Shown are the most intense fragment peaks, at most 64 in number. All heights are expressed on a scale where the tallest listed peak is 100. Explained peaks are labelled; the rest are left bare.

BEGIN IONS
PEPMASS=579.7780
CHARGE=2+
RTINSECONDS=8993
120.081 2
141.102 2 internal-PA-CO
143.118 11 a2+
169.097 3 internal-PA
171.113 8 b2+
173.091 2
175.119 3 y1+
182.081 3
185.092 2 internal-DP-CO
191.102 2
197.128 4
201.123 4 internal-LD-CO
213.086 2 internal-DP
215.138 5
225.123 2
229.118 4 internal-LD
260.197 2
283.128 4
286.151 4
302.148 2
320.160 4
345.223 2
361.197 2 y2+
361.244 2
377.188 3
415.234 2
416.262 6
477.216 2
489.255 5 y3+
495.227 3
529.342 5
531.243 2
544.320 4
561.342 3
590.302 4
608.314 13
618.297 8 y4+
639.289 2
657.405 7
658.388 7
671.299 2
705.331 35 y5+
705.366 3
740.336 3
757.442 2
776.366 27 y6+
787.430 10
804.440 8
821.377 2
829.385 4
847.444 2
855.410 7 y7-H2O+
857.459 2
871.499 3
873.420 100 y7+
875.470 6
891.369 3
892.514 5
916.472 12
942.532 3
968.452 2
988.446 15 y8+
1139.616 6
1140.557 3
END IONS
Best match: GLDPASEQWR (very strong, 99%)
Mods: none
Intensity explained: 56%
Cleavages seen: 8 of 9
From protein: Cysteine--tRNA ligase (cysS, A0A0V8RZS3)
Residues: 407-416
Organism: Schaalia odontolytica
Measured neutral mass: 1157.541 Da
Termini: one end was not made by the enzyme

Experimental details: Species of origin: Schaalia odontolytica. Conditions of this sample: material: cell wall; medium: brain heart infusion (BHI) broth; time: 24 h growth; extract: mutanolysin-released cell wall proteins. The proteins underwent trypsin digestion. Analysis was carried out on Orbitrap Fusion.